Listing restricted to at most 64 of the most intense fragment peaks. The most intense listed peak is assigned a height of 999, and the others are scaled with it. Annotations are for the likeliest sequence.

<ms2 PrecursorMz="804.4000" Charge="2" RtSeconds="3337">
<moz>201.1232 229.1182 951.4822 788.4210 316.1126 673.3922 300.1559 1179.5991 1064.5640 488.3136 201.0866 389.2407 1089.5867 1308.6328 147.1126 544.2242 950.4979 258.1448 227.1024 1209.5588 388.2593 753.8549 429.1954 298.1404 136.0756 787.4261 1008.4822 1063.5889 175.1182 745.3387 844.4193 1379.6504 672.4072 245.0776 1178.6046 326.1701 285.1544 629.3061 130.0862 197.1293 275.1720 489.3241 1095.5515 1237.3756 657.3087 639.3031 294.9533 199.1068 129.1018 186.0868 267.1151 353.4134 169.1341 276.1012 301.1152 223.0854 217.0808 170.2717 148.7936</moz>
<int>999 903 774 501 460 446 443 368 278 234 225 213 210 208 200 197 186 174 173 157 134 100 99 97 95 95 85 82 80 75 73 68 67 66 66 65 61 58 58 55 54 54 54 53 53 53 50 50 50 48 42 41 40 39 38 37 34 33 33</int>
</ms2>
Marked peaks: 147.1126 is y1 +K; 389.2407 is y3 +LQ[Deamidated]; 488.3136 is y4 +V; 673.3922 is y6 +GQ; 788.4210 is y7 +D; 951.4822 is y8 +Y; 1064.5640 is y9 +L; 1179.5991 is y10 +D; 1308.6328 is y11 +E; 1379.6504 is y12 +A; 229.1182 is b2 +DL; 300.1559 is b3 +A; 429.1954 is b4 +E; 544.2242 is b5 +D; 657.3087 is b6 +L; 129.1018 is y1-H2O; 130.0862 is y1-NH3; 258.1448 is y2-H2O; 639.3031 is b6-H2O; 201.1232 is a2; 186.0868 is internal GQ; 201.0866 is internal AE; 217.0808 is internal ED-CO; 245.0776 is internal ED; 285.1544 is internal GQV; 301.1152 is internal DGQ; 316.1126 is internal AED; 136.0756 is Imm-Y
Top hit: DLAEDLYDGQVLQ[Deamidated]K (prob. 0.60); alternatively DLAEDLYDGQ[Deamidated]VLQK (prob. 0.30)
The peaks do not settle the modification site.
Organism: Homo sapiens

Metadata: Sampled organism(s): Homo sapiens. The digesting enzyme was trypsin. Ions fragmented via HCD.